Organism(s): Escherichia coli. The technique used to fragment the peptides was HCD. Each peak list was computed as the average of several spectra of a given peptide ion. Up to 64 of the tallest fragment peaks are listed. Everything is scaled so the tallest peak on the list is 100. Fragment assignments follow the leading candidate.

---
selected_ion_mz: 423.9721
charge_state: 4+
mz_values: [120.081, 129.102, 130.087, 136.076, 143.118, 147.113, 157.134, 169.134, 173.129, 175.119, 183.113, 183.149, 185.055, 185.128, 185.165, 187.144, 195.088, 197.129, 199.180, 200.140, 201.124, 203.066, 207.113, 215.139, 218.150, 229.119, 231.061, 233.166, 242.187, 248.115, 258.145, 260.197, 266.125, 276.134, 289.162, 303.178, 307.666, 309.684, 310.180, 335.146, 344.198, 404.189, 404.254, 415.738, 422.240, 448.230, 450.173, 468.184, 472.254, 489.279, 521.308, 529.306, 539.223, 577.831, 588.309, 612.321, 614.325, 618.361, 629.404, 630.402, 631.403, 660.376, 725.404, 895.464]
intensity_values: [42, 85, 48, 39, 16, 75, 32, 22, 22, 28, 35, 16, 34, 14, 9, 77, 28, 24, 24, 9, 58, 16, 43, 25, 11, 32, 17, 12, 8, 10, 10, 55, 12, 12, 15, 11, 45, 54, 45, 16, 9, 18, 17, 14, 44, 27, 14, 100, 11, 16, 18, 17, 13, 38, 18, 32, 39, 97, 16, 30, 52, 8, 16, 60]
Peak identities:
y1 +K: 147.113
y2 +L: 260.197
y9^2: 529.306
y10^2 +P: 577.831
b2 +HG: 195.088
b3 +A: 266.125
b5 +SD: 468.184
b6 +A: 539.223
y1-H2O: 129.102
y1-NH3: 130.087
y2-H2O: 242.187
b3-H2O: 248.115
b4-H2O: 335.146
b5-H2O: 450.173
Likeliest peptide: HGASDAPLRLNGEDLK
Match probability: 90%
Modifications: none | Formula: C71H117N23O25 | Share of listed intensity explained: 27% | Cleavages seen: 7 of 15 | Source protein: Aminopeptidase N (pepN, P04825) | Location: 45-60 | Organism: Escherichia coli | Stretches of unproven order: H1-G2, S4-D5, L8-D14